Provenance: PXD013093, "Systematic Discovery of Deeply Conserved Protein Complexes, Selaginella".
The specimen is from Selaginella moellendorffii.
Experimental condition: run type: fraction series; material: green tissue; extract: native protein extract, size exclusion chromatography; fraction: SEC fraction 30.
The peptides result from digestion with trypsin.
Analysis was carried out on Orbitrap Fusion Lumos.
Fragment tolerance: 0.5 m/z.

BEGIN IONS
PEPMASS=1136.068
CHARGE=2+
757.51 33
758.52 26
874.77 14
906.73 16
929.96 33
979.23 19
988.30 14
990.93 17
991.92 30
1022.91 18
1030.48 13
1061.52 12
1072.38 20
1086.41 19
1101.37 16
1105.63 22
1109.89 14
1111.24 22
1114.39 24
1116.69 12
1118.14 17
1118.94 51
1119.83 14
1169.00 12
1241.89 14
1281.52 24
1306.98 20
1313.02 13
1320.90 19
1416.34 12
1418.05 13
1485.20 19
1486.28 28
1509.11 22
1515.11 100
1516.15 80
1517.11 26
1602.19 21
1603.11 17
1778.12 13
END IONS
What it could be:
1. (ac)-SGGAVQQSPPGEEVAAQAASLFK | fairly high, 90%
Monoisotopic mass: 2270.1179 Da | Intensity explained: 39% | Bonds covered: 8 of 22 | From protein: HIT domain-containing protein (SELMODRAFT_121527, D8SNZ8) | Position in protein: 2-24 | Organism: Selaginella moellendorffii | Neutral mass: 2270.121 Da | Order not shown by the fragments: S1-A4, G11-V14, A15-A19, S20-K23
Assignments: 757.51 is b8; 906.73 is y9; 929.96 is y18++; 979.23 is y19++; 1320.90 is y13; 1418.05 is y14; 1515.11 is y15; 1516.15 is y15 iso1; 1602.19 is y16; 1603.11 is y16 iso1; 1778.12 is b19